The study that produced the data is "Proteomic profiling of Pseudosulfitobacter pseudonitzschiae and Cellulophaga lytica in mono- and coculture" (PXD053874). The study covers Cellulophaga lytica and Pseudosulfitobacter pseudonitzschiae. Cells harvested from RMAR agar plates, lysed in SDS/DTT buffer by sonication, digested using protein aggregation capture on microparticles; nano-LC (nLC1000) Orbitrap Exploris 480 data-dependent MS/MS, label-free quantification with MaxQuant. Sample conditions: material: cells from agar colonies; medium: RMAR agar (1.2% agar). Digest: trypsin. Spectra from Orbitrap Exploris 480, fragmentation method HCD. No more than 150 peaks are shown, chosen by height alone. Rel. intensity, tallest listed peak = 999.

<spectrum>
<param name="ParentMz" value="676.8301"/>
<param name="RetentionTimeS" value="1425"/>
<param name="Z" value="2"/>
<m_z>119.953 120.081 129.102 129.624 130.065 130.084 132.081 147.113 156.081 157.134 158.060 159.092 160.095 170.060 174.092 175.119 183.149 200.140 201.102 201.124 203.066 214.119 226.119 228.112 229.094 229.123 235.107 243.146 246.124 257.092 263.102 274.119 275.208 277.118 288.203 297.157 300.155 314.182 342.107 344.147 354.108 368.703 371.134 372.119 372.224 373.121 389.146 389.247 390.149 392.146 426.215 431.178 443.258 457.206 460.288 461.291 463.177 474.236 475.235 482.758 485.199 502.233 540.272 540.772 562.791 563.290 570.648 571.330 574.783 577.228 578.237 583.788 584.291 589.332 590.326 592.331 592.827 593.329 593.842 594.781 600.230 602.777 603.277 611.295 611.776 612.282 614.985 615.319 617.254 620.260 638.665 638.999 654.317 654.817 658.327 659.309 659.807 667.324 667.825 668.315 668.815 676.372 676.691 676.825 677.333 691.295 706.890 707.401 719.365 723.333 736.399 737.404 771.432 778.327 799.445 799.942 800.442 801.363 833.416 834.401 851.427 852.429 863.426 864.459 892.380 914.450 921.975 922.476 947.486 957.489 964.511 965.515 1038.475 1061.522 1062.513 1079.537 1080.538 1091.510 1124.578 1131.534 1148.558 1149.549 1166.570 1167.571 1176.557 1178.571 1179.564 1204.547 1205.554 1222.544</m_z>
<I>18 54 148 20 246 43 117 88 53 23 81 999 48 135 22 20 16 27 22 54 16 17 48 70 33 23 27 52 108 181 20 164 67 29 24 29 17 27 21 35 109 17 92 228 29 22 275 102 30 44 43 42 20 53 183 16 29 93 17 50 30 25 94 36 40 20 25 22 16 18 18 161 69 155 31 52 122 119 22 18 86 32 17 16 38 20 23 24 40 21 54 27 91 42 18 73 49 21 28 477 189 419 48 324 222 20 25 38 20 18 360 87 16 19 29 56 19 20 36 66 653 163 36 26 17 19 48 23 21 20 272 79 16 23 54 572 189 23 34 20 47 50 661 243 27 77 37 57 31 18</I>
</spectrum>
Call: WSDIDFEANKK - 99%
Chemical formula: C61H89N15O20; Calculated monoisotopic mass: 1351.6408 Da; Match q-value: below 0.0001; Protein: Glucose-methanol-choline oxidoreductase (Celly_1667, F0RAT5); Residues: 131-141; Order taken from the database: none
What each peak is: [(120.081, "immonium F"), (129.102, "y1-H2O"), (130.084, "y1-NH3"), (147.113, "y1"), (159.092, "immonium W"), (160.095, "immonium W M+1"), (203.066, "int SD"), (235.107, "int DF-CO"), (243.146, "int NK"), (246.124, "a2"), (263.102, "int DF"), (274.119, "b2"), (275.208, "y2"), (277.118, "int FE"), (314.182, "int ANK"), (344.147, "int DID"), (368.703, "y6²⁺"), (371.134, "b3-H2O"), (372.224, "y3-NH3"), (389.146, "b3"), (389.247, "y3"), (390.149, "b3 M+1"), (392.146, "int DFE"), (426.215, "y7²⁺"), (431.178, "int SDID"), (443.258, "y4-NH3"), (460.288, "y4"), (461.291, "y4 M+1"), (474.236, "a4"), (475.235, "a4 M+1"), (482.758, "y8²⁺"), (502.233, "b4"), (540.272, "y9²⁺"), (540.772, "y9²⁺ M+1"), (574.783, "y10-H2O²⁺"), (583.788, "y10²⁺"), (584.291, "y10²⁺ M+1"), (589.332, "y5"), (617.254, "b5"), (667.825, "parent-H2O²⁺"), (668.315, "parent-NH3²⁺"), (668.815, "parent-NH3²⁺ M+1"), (676.825, "parent²⁺"), (736.399, "y6"), (737.404, "y6 M+1"), (833.416, "y7-H2O"), (834.401, "y7-NH3"), (851.427, "y7"), (852.429, "y7 M+1"), (947.486, "y8-NH3"), (964.511, "y8"), (965.515, "y8 M+1"), (1061.522, "y9-H2O"), (1062.513, "y9-NH3"), (1079.537, "y9"), (1080.538, "y9 M+1"), (1148.558, "y10-H2O"), (1149.549, "y10-NH3"), (1166.570, "y10"), (1167.571, "y10 M+1")]